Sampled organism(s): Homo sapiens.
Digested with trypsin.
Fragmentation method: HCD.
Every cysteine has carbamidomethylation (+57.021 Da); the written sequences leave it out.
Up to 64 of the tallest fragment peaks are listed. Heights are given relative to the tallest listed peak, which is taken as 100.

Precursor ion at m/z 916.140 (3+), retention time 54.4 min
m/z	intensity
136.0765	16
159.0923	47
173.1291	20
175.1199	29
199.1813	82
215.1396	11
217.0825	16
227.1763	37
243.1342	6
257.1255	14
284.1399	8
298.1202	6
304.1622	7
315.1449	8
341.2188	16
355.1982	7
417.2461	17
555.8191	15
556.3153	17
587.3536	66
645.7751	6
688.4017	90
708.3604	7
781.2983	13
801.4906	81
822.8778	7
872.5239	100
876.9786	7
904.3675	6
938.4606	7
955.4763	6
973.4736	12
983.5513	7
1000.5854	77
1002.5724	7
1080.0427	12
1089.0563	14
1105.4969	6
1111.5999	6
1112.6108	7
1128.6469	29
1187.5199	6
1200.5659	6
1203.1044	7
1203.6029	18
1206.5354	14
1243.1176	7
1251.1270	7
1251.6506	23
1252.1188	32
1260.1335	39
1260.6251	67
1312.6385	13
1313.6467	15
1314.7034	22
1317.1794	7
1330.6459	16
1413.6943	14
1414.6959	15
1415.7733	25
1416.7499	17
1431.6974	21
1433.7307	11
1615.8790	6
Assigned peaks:
y1 175.1199
y2 304.1622
y3 417.2461
y5 587.3536
y6 688.4017
y7 801.4906
y8 872.5239
y9 1000.5854
y10 1128.6469
y11 1314.7034
y12 1415.7733
y14 1615.8790
y15^2 876.9786
y20^2 1203.1044
y21^2 1260.1335
b2 227.1763
b3 341.2188
b11 1330.6459
b12 1431.6974
b18^2 1080.0427
y9-NH3 983.5513
y10-NH3 1111.5999
y10-H2O^2 555.8191
y10-NH3^2 556.3153
y21-H2O^2 1251.1270
b11-H2O 1312.6385
b12-H2O 1413.6943
a2 199.1813
internal LT 215.1396
internal LE 243.1342
internal QQ 257.1255
internal WQ 315.1449
immonium Y 136.0765
immonium W 159.0923
y10-NH3 M+1 1112.6108
y20^2 M+1 1203.6029
y21^2 M+1 1260.6251
b11-H2O M+1 1313.6467
b12-H2O M+1 1414.6959
Shortlist:
  IINTEQYMHSLTWQQALTGLLER picked at isotope +1: probable
Modified residues: none
Calculated monoisotopic mass: 2744.3956 Da
Species: Homo sapiens
Measured neutral mass: 2745.398 Da (M+1 peak)
Order taken from the database: T4-M8, S10-L11, G19-L20